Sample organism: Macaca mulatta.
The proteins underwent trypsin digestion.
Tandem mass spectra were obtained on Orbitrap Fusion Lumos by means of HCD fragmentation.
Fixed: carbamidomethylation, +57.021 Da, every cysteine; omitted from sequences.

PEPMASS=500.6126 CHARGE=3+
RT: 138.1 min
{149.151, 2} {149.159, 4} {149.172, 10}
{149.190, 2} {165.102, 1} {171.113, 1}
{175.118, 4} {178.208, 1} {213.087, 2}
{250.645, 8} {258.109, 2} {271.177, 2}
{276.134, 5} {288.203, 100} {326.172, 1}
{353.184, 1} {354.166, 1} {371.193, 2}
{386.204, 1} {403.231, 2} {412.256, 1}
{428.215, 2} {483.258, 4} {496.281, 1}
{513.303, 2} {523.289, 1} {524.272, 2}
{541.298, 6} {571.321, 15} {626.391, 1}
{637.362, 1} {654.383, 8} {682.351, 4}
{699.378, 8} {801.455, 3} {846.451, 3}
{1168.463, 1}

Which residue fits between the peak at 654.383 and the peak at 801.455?
The residue mass of phenylalanine (F) is 147.068, which matches the gap of 147.072.

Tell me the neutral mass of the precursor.
1498.816 Da, which is the difference m/z − 1.00728 multiplied by 3.

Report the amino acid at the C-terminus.
That is arginine (R).

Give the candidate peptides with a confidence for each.
LGLQELFQAPDLR
Estimated confidence: high
Not ruled out: n/a

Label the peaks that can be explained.
* 171.113 = b2+
* 175.118 = y1+
* 213.087 = PD internal
* 250.645 = y4++
* 258.109 = QE internal
* 271.177 = y2-NH3+
* 276.134 = FQ internal
* 288.203 = y2+
* 326.172 = PDL internal
* 353.184 = LQE-H2O internal
* 371.193 = LQE internal
* 386.204 = y3-NH3+
* 403.231 = y3+
* 412.256 = b4+
* 428.215 = GLQE internal
* 483.258 = y4-NH3+
* 513.303 = a5+
* 523.289 = b5-H2O+
* 524.272 = b5-NH3+
* 541.298 = b5+
* 571.321 = y5+
* 626.391 = a6+
* 637.362 = b6-NH3+
* 654.383 = b6+
* 682.351 = y6-NH3+
* 699.378 = y6+
* 801.455 = b7+
* 846.451 = y7+

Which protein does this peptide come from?
Serpin family F member 2 (SERPINF2, F7BTD3), residues 457 to 469 (not unique: other genes encoding it, 1).